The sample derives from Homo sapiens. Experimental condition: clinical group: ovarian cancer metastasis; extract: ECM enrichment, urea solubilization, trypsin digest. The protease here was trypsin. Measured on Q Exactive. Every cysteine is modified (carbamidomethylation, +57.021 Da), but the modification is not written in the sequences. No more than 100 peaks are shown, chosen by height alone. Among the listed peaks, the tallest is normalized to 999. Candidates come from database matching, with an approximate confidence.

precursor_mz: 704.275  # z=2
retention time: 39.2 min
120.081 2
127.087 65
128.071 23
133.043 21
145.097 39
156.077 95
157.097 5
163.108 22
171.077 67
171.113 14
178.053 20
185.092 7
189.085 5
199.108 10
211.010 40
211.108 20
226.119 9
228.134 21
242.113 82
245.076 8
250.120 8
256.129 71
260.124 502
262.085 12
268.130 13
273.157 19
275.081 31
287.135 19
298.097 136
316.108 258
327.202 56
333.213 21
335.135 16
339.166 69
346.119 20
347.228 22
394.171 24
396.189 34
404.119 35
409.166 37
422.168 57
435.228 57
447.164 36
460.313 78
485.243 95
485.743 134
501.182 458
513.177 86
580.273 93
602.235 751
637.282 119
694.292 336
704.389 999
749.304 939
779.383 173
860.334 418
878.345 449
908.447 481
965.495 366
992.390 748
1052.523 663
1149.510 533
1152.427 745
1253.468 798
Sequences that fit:
1. GPTCNEFTGQCH (prob. 99%)
Calculated monoisotopic mass: 1406.5343 Da; Matched intensity: 54%; Bond coverage: 9 of 11; From protein: Laminin subunit beta-2 (LAMB2, P55268); Position in protein: 1104-1115; Neutral mass: 1406.535 Da; Termini: one end was not made by the enzyme
Labelled peaks: 120.081: imm. F; 127.087: a2; 133.043: imm. C(cam); 156.077: y1; 171.113: internal PT-CO; 199.108: internal PT; 228.134: a3; 256.129: b3; 262.085: internal TC; 275.081: internal CN; 287.135: internal TGQ; 298.097: y2-H2O; 316.108: y2; 346.119: internal GQC; 447.164: internal TGQC; 501.182: y4; 513.177: b5-NH3; 602.235: y5; 749.304: y6; 860.334: y7-H2O; 878.345: y7; 992.390: y8; 1152.427: y9; 1253.468: y10